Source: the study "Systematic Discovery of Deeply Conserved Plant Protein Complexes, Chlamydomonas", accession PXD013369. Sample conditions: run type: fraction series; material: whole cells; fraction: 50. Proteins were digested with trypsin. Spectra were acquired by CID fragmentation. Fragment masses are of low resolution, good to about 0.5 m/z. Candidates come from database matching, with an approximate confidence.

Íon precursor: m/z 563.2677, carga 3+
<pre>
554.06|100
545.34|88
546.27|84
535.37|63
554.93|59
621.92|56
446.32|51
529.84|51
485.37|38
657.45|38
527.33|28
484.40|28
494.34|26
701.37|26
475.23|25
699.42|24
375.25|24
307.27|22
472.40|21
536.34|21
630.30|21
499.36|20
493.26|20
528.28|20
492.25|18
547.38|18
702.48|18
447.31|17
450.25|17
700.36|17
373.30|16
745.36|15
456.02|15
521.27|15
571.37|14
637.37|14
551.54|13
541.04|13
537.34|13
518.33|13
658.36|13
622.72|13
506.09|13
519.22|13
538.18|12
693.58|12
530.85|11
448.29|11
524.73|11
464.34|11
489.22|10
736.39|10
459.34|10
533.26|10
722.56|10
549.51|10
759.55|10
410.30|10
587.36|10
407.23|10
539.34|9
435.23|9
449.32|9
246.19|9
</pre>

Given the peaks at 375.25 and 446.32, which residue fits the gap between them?
Measured gap 71.07 versus residue mass 71.04: a match to alanine (A).

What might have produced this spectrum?
NEQEAQDTAAALAEAR
Reliability: 99%

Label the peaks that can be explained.
246.19: y2
375.25: y3
446.32: y4
447.31: y4 isotope
485.37: b9-H2O²⁺
494.34: b9²⁺
529.84: b10²⁺
621.92: b12²⁺
630.30: y6
657.45: b13²⁺
701.37: y7